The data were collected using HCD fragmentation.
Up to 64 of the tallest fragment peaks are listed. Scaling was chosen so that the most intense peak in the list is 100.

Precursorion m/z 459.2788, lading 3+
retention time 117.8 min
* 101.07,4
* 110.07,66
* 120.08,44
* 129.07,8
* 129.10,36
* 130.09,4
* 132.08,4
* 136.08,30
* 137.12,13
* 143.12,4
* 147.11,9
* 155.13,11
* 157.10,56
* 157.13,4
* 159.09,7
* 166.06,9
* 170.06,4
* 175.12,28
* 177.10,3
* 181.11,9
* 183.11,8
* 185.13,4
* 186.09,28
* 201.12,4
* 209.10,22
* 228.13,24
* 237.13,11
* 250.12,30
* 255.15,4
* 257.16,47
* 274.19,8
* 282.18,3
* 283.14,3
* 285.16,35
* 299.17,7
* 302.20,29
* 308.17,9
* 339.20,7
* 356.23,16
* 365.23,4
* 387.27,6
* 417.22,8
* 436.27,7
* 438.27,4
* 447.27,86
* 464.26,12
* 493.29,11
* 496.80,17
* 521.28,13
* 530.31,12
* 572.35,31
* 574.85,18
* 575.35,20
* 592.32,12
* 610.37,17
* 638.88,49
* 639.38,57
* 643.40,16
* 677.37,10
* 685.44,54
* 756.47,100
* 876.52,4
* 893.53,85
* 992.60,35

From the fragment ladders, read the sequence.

Taking the precursor at m/z 459.2788 with its charge of 3+, we get a neutral mass of 1374.815 Da.

y ions: C-terminus first, starting mass water plus a proton (19.018):
y1 175.12: +156.10 = R
y2 274.19: +99.07 = V
y3 387.27: +113.08 = L/I
y5 572.35: +185.08 = possibly A + N, or G + Q
y6 685.44: +113.09 = L/I
y7 756.47: +71.03 = A
y8 893.53: +137.06 = H
y9 992.60: +99.07 = V
Last y ion to whole peptide (MH+): 383.22 = a gap of unknown composition

Take a proton (1.007) as the start and read the b series from the N-terminus:
b(n) 157.10: +156.09 = possibly R, or G + V
b(n) 228.13: +71.03 = A
b(n) 285.16: +57.03 = G

Across the two ladders, b 285.16 to the complement of y 992.60: 99.07 = V

Combined: [156.09]AGVVHAL[185.08]LVR. These steps give only the mass of each gap. Each L may be isoleucine.

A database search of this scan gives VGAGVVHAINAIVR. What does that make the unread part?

VG weighs 156.090, for the gap of 156.09.
NA weighs 185.080, for the gap of 185.08.
The peptide's calculated mass is 1374.810 Da.

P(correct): 99%
Peak assignments: 101.07 -> int GA-CO, 110.07 -> H immonium, 129.07 -> int GA, 129.10 -> a2, 157.10 -> b2, 157.13 -> int AI-CO, 175.12 -> y1, 181.11 -> int HA-CO, 185.13 -> int AI, 186.09 -> int NA, 209.10 -> int HA, 228.13 -> b3, 237.13 -> int VH, 257.16 -> y2-NH3, 274.19 -> y2, 285.16 -> b4, 299.17 -> int AIN, 308.17 -> int VHA, 387.27 -> y3, 447.27 -> y8++, 496.80 -> y9++, 572.35 -> y5, 574.85 -> y11++, 575.35 -> y11++ isotope, 610.37 -> y12++, 638.88 -> y13++, 639.38 -> y13++ isotope, 685.44 -> y6, 756.47 -> y7, 893.53 -> y8, 992.60 -> y9